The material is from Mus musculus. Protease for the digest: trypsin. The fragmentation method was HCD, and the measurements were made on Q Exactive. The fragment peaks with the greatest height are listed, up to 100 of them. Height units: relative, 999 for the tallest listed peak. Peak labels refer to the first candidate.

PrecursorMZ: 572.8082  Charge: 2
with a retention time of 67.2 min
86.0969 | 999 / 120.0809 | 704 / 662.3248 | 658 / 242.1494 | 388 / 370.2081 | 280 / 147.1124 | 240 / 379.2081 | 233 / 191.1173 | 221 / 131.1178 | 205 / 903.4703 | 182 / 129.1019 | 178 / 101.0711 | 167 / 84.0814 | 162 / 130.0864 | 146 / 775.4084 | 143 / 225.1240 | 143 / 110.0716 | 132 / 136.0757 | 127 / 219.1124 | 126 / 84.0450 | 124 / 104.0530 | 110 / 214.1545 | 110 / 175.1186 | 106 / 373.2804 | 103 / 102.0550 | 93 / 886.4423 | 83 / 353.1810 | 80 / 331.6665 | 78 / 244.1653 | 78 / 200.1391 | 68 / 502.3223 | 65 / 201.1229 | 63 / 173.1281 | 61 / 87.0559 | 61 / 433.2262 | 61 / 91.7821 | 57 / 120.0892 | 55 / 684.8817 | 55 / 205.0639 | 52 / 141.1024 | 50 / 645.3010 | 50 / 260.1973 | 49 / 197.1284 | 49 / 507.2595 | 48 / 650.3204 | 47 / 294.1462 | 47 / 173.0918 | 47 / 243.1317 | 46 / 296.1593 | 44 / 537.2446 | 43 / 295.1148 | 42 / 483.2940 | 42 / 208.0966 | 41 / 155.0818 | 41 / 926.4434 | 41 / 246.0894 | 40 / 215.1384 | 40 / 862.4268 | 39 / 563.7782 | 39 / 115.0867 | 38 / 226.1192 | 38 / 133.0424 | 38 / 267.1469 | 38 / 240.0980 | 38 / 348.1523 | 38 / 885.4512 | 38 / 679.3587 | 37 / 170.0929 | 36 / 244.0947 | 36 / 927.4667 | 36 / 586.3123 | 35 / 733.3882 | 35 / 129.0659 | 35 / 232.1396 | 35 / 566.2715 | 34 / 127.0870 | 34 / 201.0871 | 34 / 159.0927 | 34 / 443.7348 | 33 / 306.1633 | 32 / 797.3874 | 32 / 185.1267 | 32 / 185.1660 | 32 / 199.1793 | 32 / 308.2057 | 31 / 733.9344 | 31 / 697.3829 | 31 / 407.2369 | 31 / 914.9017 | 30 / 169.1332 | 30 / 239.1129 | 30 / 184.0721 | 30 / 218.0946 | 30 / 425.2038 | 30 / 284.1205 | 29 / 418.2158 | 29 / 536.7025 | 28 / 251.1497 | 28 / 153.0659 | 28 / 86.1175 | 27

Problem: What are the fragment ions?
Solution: 175.1186 y(1)+, 232.1396 y(2)+, 379.2081 y(3)+, 662.3248 y(6)+, 331.6665 y(6)++, 775.4084 y(7)+, 903.4703 y(8)+, 242.1494 b(2)+, 370.2081 b(3)+, 483.2940 b(4)+, 645.3010 y(6)-NH3+, 885.4512 y(8)-H2O+, 886.4423 y(8)-NH3+, 507.2595 y(9)-H2O++, 225.1240 b(2)-NH3+, 353.1810 b(3)-NH3+, 214.1545 a(2)+, 84.0450 Q-NH3 immonium, 86.0969 L/I immonium, 101.0711 Q immonium, 120.0809 F immonium

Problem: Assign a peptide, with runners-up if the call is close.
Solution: LQQLPADFGR 99%

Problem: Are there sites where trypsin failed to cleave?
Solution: Zero missed sites.

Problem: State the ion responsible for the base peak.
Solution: What appears at m/z 86.0969 is L/I immonium, namely the immonium ion of leucine or isoleucine.

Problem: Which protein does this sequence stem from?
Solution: Leucine-rich repeat-containing protein 59 (Lrrc59, Q922Q8), residues 74 to 83.

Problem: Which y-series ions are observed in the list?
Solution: y1, y2, y3, y6, y7 and y8.